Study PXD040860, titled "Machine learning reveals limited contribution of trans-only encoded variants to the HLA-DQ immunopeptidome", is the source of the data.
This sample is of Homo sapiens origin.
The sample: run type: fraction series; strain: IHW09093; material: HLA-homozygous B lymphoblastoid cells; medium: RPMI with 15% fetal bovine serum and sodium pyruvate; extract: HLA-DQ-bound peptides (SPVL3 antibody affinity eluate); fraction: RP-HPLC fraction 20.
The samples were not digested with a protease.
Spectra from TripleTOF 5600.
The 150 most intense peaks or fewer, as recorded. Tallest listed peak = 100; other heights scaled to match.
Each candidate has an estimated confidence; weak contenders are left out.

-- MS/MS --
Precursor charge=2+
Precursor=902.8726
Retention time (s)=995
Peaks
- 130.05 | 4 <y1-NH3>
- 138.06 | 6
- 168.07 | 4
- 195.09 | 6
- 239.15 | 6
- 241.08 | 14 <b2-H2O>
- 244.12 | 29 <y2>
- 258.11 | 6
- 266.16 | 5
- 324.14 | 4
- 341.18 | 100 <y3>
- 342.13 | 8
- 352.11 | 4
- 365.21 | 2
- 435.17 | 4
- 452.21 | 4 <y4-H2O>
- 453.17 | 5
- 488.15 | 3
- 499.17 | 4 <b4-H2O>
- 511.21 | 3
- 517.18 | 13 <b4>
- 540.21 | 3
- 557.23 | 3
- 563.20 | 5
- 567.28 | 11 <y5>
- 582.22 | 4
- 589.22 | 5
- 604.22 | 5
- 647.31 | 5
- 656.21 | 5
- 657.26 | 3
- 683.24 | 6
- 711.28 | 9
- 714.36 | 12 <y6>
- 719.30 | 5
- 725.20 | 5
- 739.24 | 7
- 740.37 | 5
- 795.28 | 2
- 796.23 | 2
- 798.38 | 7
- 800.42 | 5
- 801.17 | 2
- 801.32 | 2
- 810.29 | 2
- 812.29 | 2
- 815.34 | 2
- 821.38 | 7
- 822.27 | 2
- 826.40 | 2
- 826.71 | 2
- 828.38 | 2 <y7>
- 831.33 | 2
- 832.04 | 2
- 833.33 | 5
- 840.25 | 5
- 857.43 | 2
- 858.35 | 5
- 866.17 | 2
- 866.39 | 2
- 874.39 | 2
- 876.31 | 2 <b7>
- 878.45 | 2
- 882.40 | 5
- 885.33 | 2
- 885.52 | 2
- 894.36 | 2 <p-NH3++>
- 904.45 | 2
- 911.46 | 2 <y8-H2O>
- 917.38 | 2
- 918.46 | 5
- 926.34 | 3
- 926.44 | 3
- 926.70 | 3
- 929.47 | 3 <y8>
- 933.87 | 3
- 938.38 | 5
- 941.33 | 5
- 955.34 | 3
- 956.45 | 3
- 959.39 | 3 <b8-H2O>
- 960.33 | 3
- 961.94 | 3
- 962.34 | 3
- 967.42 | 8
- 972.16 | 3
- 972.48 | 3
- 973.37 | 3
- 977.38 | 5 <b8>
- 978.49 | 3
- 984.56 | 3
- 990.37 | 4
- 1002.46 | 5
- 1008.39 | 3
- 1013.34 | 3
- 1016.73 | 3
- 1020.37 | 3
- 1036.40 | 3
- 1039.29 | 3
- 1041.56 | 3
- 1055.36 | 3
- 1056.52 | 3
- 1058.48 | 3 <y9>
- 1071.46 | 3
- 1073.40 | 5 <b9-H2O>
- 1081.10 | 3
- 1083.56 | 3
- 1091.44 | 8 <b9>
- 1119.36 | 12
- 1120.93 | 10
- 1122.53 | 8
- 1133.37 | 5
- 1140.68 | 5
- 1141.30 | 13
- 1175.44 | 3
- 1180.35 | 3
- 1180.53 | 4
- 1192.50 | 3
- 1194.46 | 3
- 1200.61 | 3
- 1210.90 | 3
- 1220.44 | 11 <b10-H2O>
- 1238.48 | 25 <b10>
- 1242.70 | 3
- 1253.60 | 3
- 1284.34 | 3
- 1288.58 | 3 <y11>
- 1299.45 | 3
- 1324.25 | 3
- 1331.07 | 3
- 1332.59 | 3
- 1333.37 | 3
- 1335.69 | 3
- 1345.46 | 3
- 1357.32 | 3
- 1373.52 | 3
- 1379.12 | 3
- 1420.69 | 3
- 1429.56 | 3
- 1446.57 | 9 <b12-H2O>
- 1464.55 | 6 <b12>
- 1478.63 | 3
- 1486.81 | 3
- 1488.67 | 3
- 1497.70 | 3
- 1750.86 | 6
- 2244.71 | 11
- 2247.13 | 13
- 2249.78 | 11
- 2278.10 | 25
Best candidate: EEEEETETNFPEPPQ
Probability correct: 0.99
PTMs: none
Monoisotopic mass: 1803.7323 Da
Precursor error: -0.9 ppm
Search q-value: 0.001
Measured neutral mass: 1803.731 Da